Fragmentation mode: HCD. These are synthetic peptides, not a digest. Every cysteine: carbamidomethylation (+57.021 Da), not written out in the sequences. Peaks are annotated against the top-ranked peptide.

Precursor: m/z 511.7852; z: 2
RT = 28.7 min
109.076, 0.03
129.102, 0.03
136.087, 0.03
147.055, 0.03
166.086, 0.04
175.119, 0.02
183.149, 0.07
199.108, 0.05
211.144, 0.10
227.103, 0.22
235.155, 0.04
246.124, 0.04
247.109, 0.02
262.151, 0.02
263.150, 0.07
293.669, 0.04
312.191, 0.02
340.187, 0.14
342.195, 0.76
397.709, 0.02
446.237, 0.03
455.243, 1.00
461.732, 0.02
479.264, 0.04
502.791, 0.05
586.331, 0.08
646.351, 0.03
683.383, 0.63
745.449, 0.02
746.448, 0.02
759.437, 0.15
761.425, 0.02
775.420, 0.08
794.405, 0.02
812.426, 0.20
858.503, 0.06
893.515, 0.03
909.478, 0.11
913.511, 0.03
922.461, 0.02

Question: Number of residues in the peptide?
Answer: Residues: 9.

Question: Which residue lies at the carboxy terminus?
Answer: R (arginine).

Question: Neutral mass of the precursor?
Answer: Take the m/z, subtract 1.00728, multiply what remains by 2, and you get 1021.556 Da.

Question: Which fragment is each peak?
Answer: 175.119 = y1, 183.149 = a2, 199.108 = int. PE-CO, 211.144 = b2, 227.103 = int. PE, 262.151 = y2, 293.669 = y5^2, 312.191 = a3, 340.187 = b3, 342.195 = y6^2, 397.709 = y7-H2O^2, 446.237 = y8-H2O^2, 455.243 = y8^2, 586.331 = y5, 683.383 = y6, 761.425 = b7, 812.426 = y7, 909.478 = y8

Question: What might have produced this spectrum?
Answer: IPEPPNLSR
Posterior probability: 99%

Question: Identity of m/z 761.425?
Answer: The m/z 761.425 peak is b7, meaning the first 7 residues (IPEPPNL), charge 1+.

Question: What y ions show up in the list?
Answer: y1, y2, y5, y6, y7 and y8.

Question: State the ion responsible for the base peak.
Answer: The ion observed at m/z 455.243 is y8^2. It represents the last 8 residues (PEPPNLSR), charge 2+.

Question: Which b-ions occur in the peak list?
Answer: b2, b3 and b7.